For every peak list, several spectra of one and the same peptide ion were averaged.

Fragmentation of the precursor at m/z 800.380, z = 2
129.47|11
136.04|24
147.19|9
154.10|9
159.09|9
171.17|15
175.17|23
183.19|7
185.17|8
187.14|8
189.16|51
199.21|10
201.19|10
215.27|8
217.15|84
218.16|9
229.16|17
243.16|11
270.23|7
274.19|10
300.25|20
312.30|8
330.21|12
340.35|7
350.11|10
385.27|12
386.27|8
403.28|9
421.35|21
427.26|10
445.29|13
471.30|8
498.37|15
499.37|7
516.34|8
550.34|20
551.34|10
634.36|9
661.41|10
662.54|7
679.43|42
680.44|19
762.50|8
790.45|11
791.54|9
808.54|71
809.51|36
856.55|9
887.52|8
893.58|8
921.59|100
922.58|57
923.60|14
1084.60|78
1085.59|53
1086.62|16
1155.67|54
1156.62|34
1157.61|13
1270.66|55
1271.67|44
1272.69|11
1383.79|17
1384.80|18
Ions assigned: 175.17 [y1 +R]; 274.19 [y2 +V]; 421.35 [y3 +F]; 550.34 [y4 +E]; 679.43 [y5 +E]; 808.54 [y6 +E]; 921.59 [y7 +L]; 1084.60 [y8 +Y]; 1155.67 [y9 +A]; 1270.66 [y10 +D]; 1383.79 [y11 +L]; 217.15 [b2 +SE]; 330.21 [b3 +L]; 445.29 [b4 +D]; 516.34 [b5 +A]; 403.28 [y3-H2O]; 790.45 [y6-H2O]; 199.21 [b2-H2O]; 312.30 [b3-H2O]; 427.26 [b4-H2O]; 498.37 [b5-H2O]; 189.16 [a2]; 661.41 [b6-H2O or y5-H2O]; 136.04 [immonium Y]; 680.44 [y5 isotope]; 809.51 [y6 isotope]; 922.58 [y7 isotope]; 1085.59 [y8 isotope]; 1156.62 [y9 isotope]; 1271.67 [y10 isotope]; 1384.80 [y11 isotope]
Proposed peptide: SELDAYLEEEFVR [99%]
Mods: none | Monoisotopic mass: 1598.7464 Da | Share of listed intensity explained: 76% | Cleavages seen: 11 of 12

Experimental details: Taxonomy: Zea mays. Fragmentation | HCD. Fragment tolerance: 0.5 m/z.